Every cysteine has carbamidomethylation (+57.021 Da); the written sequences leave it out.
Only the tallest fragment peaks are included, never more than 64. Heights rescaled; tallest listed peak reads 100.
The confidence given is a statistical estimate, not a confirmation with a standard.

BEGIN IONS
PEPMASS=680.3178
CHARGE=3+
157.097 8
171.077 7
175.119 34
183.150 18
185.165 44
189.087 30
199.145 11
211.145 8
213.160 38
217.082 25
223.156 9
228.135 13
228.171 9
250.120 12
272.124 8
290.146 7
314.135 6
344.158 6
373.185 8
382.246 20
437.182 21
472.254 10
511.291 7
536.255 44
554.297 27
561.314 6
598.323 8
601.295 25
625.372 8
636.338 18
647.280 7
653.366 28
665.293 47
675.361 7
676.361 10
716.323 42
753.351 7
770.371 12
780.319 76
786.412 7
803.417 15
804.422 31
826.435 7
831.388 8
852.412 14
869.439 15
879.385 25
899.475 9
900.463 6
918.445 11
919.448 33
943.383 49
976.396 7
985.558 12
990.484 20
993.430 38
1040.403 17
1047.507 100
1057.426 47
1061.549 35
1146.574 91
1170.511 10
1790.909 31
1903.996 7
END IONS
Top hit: SEPIK(carb)GDVLNYDEVM(ox)DR, 0.90
Modifications: carbamylation on K5 and oxidation on M15 | Formula: C85H135N23O33S | Calculated mass: 2037.9313 Da | Precursor mass error: +0.1 ppm | Intensity explained: 52% | Bond coverage: 13 of 16 | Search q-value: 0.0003 | Measured neutral mass: 2037.932 Da | Order not shown by the fragments: S1-E2, I4-K5, G6-D7
Peak labels: 175.119 [y1+], 189.087 [a2+], 217.082 [b2+], 272.124 [int. GDV], 290.146 [y2+], 314.135 [b3+], 344.158 [int. K(carb)GD], 373.185 [y3-CH4SO+], 382.246 [int. PIK(carb)], 437.182 [y3+], 472.254 [y4-CH4SO+], 511.291 [int. EPIK(carb)], 536.255 [y4+], 554.297 [int. PIK(carb)GD], 598.323 [b5+], 601.295 [y5-CH4SO+], 647.280 [y5-H2O+], 653.366 [int. PIK(carb)GDV], 665.293 [y5+], 716.323 [y6-CH4SO+], 753.351 [b7-NH3+], 770.371 [b7+], 780.319 [y6+], 852.412 [b8-NH3+], 869.439 [b8+], 879.385 [y7-CH4SO+], 943.383 [y7+], 993.430 [y8-CH4SO+], 1040.403 [y8-NH3+], 1057.426 [y8+], 1170.511 [y9+]

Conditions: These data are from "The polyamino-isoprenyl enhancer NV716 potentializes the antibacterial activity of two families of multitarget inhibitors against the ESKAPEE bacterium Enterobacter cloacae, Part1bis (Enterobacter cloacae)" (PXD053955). Source species: Enterobacter cloacae. Experimental condition: strain: ATCC 23355; material: cell lysate; extract: streptavidin enrichment of click-labelled proteins. The sample was digested using trypsin. Acquisition instrument: Q Exactive Plus. The peak lists were processed by MaxQuant, which moves fragments of known charge to their 1+ m/z.